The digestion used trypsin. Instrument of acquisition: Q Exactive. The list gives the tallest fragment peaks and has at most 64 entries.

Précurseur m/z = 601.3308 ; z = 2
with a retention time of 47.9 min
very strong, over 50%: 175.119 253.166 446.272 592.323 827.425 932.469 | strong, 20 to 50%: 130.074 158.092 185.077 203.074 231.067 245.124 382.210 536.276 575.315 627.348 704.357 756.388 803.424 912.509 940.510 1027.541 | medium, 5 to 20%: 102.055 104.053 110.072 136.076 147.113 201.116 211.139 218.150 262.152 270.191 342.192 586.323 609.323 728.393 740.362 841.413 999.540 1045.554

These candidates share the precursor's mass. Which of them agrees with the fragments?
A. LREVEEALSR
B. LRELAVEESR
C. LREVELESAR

A
Ion types: b and y; matched: 13 for A, 7 for B and 8 for C.

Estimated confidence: very high
Peak identities:
  102.055 immonium E
  158.092 y1-NH3
  175.119 y1
  245.124 y2-NH3
  253.166 b2-NH3
  262.152 y2
  270.191 b2
  382.210 b3-NH3
  446.272 y4
  536.276 y9-NH3²⁺
  575.315 y5
  592.323 prec-H2O²⁺
  627.348 b5
  704.357 y6
  728.393 a6
  756.388 b6
  803.424 y7
  827.425 b7
  912.509 a8
  932.469 y8
  940.510 b8
  999.540 a9
  1027.541 b9